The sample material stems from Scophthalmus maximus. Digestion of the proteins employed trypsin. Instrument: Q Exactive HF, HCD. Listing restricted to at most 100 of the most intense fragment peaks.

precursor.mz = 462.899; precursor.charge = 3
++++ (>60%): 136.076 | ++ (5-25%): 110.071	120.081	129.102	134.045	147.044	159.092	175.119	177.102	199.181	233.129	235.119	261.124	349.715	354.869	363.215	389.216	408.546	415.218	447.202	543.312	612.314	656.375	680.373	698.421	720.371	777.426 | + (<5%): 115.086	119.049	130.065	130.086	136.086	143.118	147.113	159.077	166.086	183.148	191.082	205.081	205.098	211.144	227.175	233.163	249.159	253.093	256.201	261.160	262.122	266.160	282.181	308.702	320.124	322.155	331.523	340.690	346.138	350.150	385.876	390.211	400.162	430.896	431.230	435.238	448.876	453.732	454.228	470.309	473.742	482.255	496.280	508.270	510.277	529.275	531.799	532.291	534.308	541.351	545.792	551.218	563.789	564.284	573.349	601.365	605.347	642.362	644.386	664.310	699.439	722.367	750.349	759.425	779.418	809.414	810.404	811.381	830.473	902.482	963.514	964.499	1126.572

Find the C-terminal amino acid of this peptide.
The residue is aspartate (D).

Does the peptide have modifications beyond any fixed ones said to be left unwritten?
No, none to report.

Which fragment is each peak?
| m/z | ion |
|---|---|
| 134.05 | y1 +D |
| 205.08 | y2 +A |
| 415.22 | y4 +PI |
| 543.31 | y5 +K |
| 680.37 | y6 +H |
| 340.69 | y6++ |
| 777.43 | y7 +P |
| 389.22 | y7++ |
| 963.51 | y8 +W |
| 482.26 | y8++ |
| 1126.57 | y9 +Y |
| 563.79 | y9++ |
| 612.31 | y10++ +P |
| 408.55 | y10+++ |
| 261.12 | b2 +YP |
| 759.43 | y7-H2O |
| 473.74 | y8-NH3++ |
| 233.13 | a2 |
| 183.15 | int(PI-CO) |
| 211.14 | int(PI) |
| 235.12 | int(PH) |
| 266.16 | int(HK) |
| 282.18 | int(PIA) |
| 322.16 | int(YW-CO) |
| 350.15 | int(YW) |
| 363.22 | int(PHK) |
| 447.20 | int(PYW) |
| 573.35 | int(PHKPI) |
| 644.39 | int(PHKPIA) |
| 809.41 | int(PYWPHK) |
| 110.07 | immonium H |
| 136.08 | immonium Y |
| 159.09 | immonium W |

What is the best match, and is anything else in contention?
{"YPYWPHKPIAD": "almost certain"}